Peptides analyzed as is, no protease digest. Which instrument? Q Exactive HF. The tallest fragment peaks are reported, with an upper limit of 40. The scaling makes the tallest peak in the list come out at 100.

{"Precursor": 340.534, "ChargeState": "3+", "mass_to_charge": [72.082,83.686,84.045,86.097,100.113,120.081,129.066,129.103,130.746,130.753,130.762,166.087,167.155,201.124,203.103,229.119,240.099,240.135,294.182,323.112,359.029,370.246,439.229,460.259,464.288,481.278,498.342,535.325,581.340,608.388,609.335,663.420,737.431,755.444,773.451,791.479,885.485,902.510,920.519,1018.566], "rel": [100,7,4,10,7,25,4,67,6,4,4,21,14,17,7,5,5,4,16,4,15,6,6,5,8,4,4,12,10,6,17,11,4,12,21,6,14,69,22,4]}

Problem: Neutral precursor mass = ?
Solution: 1018.580 Da, i.e. (m/z − 1.00728) × 3.

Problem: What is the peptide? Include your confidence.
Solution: VEQKAGIKF
P(correct): 99%
Next best: none

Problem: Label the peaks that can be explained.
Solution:
166.09 y1
294.18 y2
464.29 y4
535.33 y5
663.42 y6
791.48 y7
920.52 y8
229.12 b2
902.51 y8-H2O
201.12 a2
129.07 internal AG
370.25 internal KAGI
72.08 immonium V
84.05 immonium E-H2O
86.10 immonium L/I
120.08 immonium F

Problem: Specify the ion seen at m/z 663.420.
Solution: m/z 663.420 is labelled y6, which refers to the last 6 residues (KAGIKF), charge 1+.

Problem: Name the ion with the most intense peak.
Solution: m/z 72.082: immonium V, the immonium ion of valine.

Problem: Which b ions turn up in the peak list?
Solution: b2.

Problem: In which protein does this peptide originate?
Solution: Nucleolar RNA helicase 2 (DDX21, Q9NR30), residues 552 to 560.